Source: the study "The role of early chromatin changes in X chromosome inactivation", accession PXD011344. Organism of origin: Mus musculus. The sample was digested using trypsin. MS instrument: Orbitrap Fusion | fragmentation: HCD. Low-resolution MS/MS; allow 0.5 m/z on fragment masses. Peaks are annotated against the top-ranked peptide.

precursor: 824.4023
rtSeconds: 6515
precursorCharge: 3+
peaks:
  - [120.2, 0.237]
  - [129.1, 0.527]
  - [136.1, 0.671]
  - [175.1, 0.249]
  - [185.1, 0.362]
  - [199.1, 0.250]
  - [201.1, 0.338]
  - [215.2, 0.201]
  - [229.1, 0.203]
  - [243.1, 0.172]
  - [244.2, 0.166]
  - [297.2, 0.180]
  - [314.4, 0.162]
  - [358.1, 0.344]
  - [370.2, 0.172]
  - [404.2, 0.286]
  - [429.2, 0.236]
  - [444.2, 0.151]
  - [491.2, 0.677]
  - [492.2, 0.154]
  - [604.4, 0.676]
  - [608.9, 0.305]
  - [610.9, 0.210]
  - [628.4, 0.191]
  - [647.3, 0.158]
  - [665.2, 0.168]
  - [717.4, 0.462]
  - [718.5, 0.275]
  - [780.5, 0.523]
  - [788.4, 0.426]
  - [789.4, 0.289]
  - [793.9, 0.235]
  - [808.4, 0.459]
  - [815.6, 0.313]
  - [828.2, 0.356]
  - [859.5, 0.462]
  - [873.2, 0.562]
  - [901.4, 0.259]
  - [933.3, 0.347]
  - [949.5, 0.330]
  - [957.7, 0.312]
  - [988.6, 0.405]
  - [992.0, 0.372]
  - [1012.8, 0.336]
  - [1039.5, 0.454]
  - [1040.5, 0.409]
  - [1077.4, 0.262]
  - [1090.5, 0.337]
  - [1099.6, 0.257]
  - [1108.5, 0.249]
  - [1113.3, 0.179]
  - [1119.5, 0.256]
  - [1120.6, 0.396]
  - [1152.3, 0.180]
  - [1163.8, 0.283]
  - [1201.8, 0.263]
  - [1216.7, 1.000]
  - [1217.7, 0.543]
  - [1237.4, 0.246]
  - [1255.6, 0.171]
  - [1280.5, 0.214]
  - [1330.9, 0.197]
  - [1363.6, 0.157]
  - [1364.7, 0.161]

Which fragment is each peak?
y1 +R (175.1), y4 +SAA (404.2), y5 +S (491.2), y6 +L (604.4), y7 +L (717.4), y8 +A (788.4), y9 +A (859.5), y10 +E (988.6), y12 +PM (1216.7), y12++ (608.9), y13 +F (1363.6), b6 (665.2), b10 (1108.5), b11 +F (1255.6), b11++ (628.4), b21++ (1113.3), y2-NH3 (229.1), b2-H2O (199.1), b6-H2O (647.3), immonium F (120.2), immonium Y (136.1), y5 isotope (492.2), y7 isotope (718.5), y12 isotope (1217.7), y13 isotope (1364.7)

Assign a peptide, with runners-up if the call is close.
ESYPTSPQAFFPMEAALLSSAAR
Reliability: high